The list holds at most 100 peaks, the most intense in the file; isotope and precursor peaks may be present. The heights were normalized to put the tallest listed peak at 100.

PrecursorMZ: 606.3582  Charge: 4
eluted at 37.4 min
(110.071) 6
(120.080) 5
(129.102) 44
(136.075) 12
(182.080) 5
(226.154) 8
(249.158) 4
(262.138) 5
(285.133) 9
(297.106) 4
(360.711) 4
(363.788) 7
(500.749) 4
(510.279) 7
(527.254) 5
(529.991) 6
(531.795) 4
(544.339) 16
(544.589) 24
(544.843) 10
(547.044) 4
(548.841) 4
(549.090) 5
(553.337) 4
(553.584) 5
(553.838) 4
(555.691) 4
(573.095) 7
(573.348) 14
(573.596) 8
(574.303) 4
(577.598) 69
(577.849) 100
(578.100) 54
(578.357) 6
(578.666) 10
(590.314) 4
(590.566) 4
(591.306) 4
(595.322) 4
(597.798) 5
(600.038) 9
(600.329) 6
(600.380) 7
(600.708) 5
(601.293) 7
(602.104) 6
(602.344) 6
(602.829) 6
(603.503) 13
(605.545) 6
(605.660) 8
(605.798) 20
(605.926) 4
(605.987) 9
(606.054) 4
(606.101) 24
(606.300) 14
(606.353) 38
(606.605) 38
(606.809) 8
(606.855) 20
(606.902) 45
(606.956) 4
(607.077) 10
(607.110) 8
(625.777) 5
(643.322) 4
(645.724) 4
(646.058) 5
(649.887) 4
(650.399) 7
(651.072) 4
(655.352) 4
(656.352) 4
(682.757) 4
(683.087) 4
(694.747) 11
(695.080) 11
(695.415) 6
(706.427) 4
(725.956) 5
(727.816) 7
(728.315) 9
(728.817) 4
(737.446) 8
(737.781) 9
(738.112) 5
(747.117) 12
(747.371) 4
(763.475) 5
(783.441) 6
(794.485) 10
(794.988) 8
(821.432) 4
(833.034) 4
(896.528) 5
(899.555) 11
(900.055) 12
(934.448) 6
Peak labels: 262.138 (y2); 527.254 (y5); 655.352 (y6); 783.441 (y7); 896.528 (y8); 725.956 (y13^2); 794.485 (y14^2); 529.991 (y14^3); 899.555 (y16^2); 600.038 (y16^3); 645.724 (y17^3); 694.747 (y18^3); 737.446 (y19^3); 577.598 (y20^4); 553.337 (y10-NH3^2); 602.104 (parent-NH3^4); 606.353 (parent^4); 110.071 (H immonium); 120.080 (F immonium); 553.838 (y10-NH3^2+i); 577.849 (y20^4+i); 578.100 (y20^4+2i); 606.605 (parent^4+i); 606.855 (parent^4+2i); 646.058 (y17^3+i); 656.352 (y6+i); 695.080 (y18^3+i); 695.415 (y18^3+2i); 737.781 (y19^3+i); 738.112 (y19^3+2i); 794.988 (y14^2+i); 900.055 (y16^2+i)
Best hit: DPKFHPLHSKIIIIKKGHAKD [very high, 99%]
Mods: none
Molecular formula: C113H184N32O27
Calculated mass: 2421.4009 Da
Explained intensity: 47%
Bond coverage: 12 of 20
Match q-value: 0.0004
From protein: Insulin-like growth factor-binding protein 3 (IGFBP3, P17936)
Species: Homo sapiens
Residues whose order the peaks leave open: P6-L7, S9-I13, G17-A19, K20-D21

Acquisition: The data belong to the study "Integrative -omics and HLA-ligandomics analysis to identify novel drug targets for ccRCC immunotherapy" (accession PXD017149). The sample under study is from Homo sapiens. HLA class I (W6/32) and class II (Tü39, L243) peptide complexes immunoaffinity purified from tissue; peptides analysed by reversed-phase nanoLC-MS/MS on LTQ Orbitrap, five technical replicates per sample; Proteome Discoverer search, unspecific cleavage, 5% FDR. Conditions of this sample: material: tumor tissue; clinical group: clear cell renal cell carcinoma; extract: HLA class II peptides (Tü39 and L243 immunoprecipitation). Sample preparation did not include digestion with a protease. Instrument and fragmentation method: LTQ Orbitrap, HCD.